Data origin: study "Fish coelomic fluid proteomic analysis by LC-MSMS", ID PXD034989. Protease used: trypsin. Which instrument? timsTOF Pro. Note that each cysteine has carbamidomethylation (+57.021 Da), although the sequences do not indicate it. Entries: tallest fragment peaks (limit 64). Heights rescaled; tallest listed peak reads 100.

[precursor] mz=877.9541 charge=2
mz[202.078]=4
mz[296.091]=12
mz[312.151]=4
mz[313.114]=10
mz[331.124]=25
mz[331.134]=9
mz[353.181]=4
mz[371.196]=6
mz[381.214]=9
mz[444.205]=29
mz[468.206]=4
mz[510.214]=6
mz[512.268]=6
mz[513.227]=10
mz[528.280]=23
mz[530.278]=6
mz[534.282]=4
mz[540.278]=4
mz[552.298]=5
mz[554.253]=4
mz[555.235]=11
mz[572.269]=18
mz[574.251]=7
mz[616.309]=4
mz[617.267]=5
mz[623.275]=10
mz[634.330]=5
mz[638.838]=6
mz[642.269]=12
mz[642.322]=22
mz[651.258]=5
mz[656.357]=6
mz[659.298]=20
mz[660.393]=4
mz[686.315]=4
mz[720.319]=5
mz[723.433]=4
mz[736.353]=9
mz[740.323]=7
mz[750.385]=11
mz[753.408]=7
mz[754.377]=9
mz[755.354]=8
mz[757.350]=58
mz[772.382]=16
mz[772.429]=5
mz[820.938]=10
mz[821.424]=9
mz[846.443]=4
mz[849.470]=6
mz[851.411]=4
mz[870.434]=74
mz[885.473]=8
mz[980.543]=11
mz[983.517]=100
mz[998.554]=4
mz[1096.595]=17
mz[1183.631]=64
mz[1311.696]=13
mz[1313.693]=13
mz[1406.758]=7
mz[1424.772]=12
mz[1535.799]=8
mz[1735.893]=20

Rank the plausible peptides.
NSELQSLLLDNFFSK
Certainty: 99%

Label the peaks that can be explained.
983.517 (y8+); 870.434 (y7+); 1183.631 (y10+); 757.350 (y6+); 444.205 (b4+); 331.124 (b3+); 528.280 (y4+); 642.322 (y5+); 659.298 (b6+); 572.269 (b5+); 1096.595 (y9+); 772.382 (b7+); 1311.696 (y11+); 642.269 (b6-NH3+); 1424.772 (y12+); 980.543 (b9-H2O+); 555.235 (b5-NH3+); 313.114 (b3-H2O+); 820.938 (y14++); 381.214 (y3+); 754.377 (b7-H2O+); 885.473 (b8+); 755.354 (b7-NH3+); 1535.799 (y13-H2O+); 1406.758 (y12-H2O+); 740.323 (y6-NH3+); 656.357 (y11++); 998.554 (b9+); 554.253 (b5-H2O+); 202.078 (b2+)

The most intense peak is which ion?
The ion observed at m/z 983.517 is y8+. It represents the last 8 residues (LLDNFFSK), charge 1+.

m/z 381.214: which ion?
That's y3+ at m/z 381.214, in other words the last 3 residues (FSK), charge 1+.

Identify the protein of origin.
6-phosphogluconate dehydrogenase, decarboxylating (LOC113065536, A0A6P6M7S2, Carassius auratus), residues 383 to 397 (not unique: other genes encoding it, 4).